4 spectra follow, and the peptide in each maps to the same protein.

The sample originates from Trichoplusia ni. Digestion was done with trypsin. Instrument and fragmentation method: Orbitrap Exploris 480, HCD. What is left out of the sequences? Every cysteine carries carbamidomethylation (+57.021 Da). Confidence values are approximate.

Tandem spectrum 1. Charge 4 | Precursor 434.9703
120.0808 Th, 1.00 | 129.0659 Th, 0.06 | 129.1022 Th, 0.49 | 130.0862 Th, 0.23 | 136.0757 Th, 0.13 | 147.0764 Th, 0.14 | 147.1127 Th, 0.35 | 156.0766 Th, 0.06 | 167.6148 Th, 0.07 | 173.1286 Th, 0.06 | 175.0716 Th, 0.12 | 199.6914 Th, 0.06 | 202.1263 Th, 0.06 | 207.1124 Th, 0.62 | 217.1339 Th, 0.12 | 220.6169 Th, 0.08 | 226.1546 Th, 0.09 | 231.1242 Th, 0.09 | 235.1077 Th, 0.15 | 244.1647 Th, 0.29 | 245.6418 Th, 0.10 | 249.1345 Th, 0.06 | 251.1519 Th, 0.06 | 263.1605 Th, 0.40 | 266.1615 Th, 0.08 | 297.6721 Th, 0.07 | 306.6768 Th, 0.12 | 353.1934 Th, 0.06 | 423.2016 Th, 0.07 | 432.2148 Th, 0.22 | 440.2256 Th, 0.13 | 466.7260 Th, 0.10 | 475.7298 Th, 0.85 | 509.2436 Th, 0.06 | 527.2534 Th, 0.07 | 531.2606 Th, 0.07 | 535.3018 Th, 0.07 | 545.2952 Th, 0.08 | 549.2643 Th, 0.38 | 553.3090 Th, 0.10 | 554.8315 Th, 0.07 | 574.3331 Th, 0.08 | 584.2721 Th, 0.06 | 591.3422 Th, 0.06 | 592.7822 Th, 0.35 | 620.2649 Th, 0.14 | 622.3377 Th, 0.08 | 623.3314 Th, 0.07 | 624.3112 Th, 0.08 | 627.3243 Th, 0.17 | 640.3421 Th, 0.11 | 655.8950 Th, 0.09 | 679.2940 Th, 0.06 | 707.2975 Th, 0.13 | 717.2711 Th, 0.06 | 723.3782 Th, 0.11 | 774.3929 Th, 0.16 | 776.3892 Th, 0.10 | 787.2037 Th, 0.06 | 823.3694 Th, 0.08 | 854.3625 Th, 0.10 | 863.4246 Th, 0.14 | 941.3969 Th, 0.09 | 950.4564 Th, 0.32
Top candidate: KHSSLSFSSSDRSSPK
Estimated confidence: 0.99
Runners-up: none close
Assignments: imm(F) = 120.0808; y1-H2O = 129.1022; y1-NH3 = 130.0862; internal SS-CO = 147.0764; y1 = 147.1127; internal SS = 175.0716; internal SF-CO = 207.1124; b4++ = 220.6169; y2-H2O = 226.1546; internal SF = 235.1077; y2 = 244.1647; b2-NH3 = 249.1345; b2 = 266.1615; b3 = 353.1934; b4-NH3 = 423.2016; y8++ = 432.2148; b4 = 440.2256; y9-H2O++ = 466.7260; y9++ = 475.7298; b5-H2O = 535.3018; y10++ = 549.2643; b5 = 553.3090; y5 = 574.3331; y11-NH3++ = 584.2721; y11++ = 592.7822; b6-H2O = 622.3377; b6 = 640.3421; y7 = 776.3892; y8 = 863.4246; y9 = 950.4564

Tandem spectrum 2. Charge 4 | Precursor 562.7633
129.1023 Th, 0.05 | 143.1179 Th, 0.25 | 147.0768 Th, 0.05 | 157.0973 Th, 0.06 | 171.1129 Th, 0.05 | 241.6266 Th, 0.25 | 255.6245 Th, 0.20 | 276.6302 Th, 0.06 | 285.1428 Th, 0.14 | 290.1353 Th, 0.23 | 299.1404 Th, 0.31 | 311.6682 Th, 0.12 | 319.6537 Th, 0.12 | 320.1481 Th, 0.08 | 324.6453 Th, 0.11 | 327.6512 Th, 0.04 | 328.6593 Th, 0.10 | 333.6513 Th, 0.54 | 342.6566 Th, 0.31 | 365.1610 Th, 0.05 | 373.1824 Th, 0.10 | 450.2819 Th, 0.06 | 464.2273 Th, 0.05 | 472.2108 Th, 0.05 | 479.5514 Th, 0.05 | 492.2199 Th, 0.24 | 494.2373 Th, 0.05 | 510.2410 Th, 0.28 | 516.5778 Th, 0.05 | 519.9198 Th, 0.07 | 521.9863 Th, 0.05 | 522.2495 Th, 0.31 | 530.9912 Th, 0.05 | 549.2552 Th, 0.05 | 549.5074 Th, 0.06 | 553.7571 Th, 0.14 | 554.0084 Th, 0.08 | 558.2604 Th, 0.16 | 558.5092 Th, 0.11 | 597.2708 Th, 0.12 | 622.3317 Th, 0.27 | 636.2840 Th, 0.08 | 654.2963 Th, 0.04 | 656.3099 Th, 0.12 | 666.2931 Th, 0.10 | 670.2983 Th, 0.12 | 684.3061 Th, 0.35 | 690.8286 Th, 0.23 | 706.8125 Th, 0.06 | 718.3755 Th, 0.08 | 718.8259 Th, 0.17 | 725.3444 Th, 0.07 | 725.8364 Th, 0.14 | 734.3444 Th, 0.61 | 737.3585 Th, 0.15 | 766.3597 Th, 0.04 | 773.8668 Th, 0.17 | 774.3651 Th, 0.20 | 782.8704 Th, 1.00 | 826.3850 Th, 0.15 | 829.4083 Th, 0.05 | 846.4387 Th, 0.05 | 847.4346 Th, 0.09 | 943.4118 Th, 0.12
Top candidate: SERHSSPSGSRDEVDGDRFK
Estimated confidence: 0.99
Runners-up: none close
Assignments: y1-H2O = 129.1023; b4++ = 255.6245; b8+++ = 290.1353; b5++ = 299.1404; y5++ = 311.6682; b6-H2O++ = 333.6513; b6++ = 342.6566; b3 = 373.1824; y3 = 450.2819; b4 = 510.2410; y14+++ = 522.2495; parent-H2O++++ = 558.2604; parent-NH3++++ = 558.5092; b5 = 597.2708; y5 = 622.3317; a6 = 656.3099; b6-H2O = 666.2931; b6 = 684.3061; y12++ = 690.8286; b13++ = 706.8125; y13-H2O++ = 725.3444; y13-NH3++ = 725.8364; y13++ = 734.3444; y6 = 737.3585; y14-H2O++ = 773.8668; y14-NH3++ = 774.3651; y14++ = 782.8704; y15++ = 826.3850

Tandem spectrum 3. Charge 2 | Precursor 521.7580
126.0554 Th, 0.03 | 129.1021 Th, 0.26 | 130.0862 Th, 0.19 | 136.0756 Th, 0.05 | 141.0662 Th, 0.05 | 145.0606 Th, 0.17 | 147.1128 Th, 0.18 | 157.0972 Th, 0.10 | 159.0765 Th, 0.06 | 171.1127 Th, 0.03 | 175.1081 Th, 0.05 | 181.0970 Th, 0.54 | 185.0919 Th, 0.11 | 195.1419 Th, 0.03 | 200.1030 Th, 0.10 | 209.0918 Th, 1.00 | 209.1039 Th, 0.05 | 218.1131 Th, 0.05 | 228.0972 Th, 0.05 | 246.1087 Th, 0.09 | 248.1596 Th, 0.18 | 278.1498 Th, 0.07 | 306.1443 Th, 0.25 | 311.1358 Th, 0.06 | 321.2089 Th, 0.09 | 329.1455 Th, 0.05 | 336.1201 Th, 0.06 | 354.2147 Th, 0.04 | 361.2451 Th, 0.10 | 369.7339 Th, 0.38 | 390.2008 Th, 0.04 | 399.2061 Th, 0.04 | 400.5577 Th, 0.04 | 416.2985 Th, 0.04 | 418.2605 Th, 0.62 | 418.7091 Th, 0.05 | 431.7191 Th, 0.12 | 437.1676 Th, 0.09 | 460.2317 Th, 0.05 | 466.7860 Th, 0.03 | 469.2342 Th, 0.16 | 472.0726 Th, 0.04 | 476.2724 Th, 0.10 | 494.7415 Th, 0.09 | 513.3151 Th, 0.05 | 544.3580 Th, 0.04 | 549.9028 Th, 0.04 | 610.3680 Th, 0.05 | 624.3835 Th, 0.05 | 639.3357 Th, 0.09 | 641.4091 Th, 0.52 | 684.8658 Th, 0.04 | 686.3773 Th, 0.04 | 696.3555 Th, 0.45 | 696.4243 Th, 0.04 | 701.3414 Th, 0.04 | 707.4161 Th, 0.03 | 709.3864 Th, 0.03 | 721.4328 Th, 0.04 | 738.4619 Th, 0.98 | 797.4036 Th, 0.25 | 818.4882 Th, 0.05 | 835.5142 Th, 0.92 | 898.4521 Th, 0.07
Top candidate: SGTTGYDLTK
Estimated confidence: 0.99
Runners-up: none close
Assignments: y1-H2O = 129.1021; y1-NH3 = 130.0862; imm(Y) = 136.0756; b2 = 145.0606; y1 = 147.1128; a3 = 218.1131; b3-H2O = 228.0972; b3 = 246.1087; y2 = 248.1596; b4-H2O = 329.1455; internal GYD = 336.1201; y3 = 361.2451; y7-H2O++ = 390.2008; y7++ = 399.2061; internal TGYD = 437.1676; y9-H2O++ = 469.2342; y4 = 476.2724; y5 = 639.3357; y6 = 696.3555; y7 = 797.4036; y8 = 898.4521

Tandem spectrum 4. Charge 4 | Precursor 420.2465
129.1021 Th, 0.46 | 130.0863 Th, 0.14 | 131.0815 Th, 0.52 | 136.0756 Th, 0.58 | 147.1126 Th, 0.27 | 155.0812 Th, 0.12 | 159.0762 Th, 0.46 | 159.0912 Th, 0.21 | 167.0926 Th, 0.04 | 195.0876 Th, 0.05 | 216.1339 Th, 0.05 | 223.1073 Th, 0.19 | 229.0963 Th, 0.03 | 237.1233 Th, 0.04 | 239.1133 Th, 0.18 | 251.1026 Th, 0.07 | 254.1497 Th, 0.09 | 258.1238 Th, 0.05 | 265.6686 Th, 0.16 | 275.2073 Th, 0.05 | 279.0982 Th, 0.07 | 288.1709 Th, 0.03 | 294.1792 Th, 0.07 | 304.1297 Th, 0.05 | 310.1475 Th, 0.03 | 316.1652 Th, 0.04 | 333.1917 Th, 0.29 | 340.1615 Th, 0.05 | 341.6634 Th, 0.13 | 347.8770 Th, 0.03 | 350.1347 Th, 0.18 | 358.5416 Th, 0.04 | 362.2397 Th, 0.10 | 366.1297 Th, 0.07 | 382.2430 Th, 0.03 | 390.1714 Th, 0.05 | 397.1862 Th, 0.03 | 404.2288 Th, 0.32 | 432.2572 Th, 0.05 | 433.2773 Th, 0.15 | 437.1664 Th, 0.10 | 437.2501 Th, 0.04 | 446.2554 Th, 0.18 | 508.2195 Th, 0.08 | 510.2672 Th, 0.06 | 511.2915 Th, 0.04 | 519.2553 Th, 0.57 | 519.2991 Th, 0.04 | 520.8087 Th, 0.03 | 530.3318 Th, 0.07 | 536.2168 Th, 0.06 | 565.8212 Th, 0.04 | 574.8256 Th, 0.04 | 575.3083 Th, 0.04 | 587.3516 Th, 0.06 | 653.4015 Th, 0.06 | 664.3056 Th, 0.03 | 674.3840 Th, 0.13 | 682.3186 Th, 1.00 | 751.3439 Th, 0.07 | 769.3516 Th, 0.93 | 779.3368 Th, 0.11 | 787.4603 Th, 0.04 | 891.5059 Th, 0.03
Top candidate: THTGLKPGVISGPASKK
Estimated confidence: 0.99
Runners-up: none close
Assignments: y1-H2O = 129.1021; y1-NH3 = 130.0863; y1 = 147.1126; b2 = 239.1133; internal PGV = 254.1497; y5++ = 265.6686; y2 = 275.2073; y6++ = 294.1792; b3 = 340.1615; y3 = 362.2397; internal KPGV = 382.2430; b4 = 397.1862; y4 = 433.2773; b9-H2O++ = 437.2501; b9++ = 446.2554; b5 = 510.2672; b16+++ = 511.2915; y11++ = 520.8087; y5 = 530.3318; b12-H2O++ = 565.8212; b12++ = 574.8256; y6 = 587.3516; y7 = 674.3840; y8 = 787.4603; b9 = 891.5059

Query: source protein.
Mediator of RNA polymerase II transcription subunit 1 (LOC113498586, A0A7E5W2F2).